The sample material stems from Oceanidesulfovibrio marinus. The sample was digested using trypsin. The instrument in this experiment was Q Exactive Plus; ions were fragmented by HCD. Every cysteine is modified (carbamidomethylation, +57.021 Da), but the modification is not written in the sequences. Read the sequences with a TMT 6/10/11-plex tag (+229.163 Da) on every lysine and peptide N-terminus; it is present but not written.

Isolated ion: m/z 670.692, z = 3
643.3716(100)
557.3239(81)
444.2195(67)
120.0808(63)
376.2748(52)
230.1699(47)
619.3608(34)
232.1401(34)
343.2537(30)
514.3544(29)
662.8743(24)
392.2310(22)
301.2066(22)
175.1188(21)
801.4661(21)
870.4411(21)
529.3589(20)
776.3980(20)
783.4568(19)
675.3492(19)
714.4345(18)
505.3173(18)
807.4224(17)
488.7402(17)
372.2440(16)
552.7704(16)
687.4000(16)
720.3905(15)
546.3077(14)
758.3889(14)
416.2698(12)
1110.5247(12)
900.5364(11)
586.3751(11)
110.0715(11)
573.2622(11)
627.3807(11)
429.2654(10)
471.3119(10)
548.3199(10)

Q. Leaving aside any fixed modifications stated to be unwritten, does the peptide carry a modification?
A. No.

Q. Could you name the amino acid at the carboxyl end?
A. Lysine (K).

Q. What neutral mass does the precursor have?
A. A neutral mass of 2009.054 Da follows from (m/z − 1.00728) × 3.

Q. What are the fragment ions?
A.
y_1+ +K: 376.2748
y_2+ +E: 505.3173
y_3+ +N: 619.3608
y_5+ +GM: 807.4224
y_8+ +STD: 1110.5247
b_2+ +SV: 416.2698
b_3+ +L: 529.3589
b_4+ +G: 586.3751
b_5+ +Q: 714.4345
b_6+ +S: 801.4661
b_7+ +V: 900.5364
b_6-H2O+: 783.4568
whole tag: 230.1699

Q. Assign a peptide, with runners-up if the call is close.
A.
1. SVLGQSVSTDGMNEK (confidence 99%)

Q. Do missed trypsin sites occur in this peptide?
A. No.

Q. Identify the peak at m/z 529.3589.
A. For m/z 529.3589, the assignment is b_3+: the first 3 residues (SVL), charge 1+.